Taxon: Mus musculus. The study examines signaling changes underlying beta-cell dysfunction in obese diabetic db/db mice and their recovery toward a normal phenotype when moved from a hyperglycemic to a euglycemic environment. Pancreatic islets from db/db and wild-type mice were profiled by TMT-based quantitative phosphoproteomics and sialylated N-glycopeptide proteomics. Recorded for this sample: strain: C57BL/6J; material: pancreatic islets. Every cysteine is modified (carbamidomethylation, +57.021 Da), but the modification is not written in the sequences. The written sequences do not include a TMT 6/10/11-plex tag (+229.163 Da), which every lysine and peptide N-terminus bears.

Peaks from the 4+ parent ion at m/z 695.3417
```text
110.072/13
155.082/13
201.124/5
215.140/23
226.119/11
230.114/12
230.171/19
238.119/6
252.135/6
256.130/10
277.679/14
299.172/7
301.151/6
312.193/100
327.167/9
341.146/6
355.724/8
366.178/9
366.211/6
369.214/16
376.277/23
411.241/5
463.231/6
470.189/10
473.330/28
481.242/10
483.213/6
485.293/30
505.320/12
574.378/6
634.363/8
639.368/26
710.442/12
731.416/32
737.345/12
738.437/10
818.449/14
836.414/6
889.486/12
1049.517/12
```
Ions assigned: {"376.28": "y1", "505.32": "y2", "634.36": "y3", "731.42": "y4", "366.21": "y4^2+", "818.45": "y5", "889.49": "y6", "1049.52": "y7", "737.35": "b5", "836.41": "b6", "485.29": "b3-H3PO4", "639.37": "b5-H3PO4", "738.44": "b6-H3PO4", "238.12": "internal-ASP-H2O", "256.13": "internal-ASP", "299.17": "internal-QAV", "301.15": "internal-TQA", "110.07": "Imm-H", "230.17": "intact tag"}
Assignment: SVS(ph)PGVTQAVVEEHCASPEEK (good, 90%); or S(ph)VSPGVTQAVVEEHCASPEEK (speculative, 5%)
Too few site-determining ions to place the modification firmly.
Mods: phosphorylation on S3
Elemental formula: C109[13C]8H191N28[15N]2O43PS
Theoretical neutral mass: 2777.3349 Da
Precursor mass error: +1.0 ppm
Order taken from the database: S1-G5, T7-H14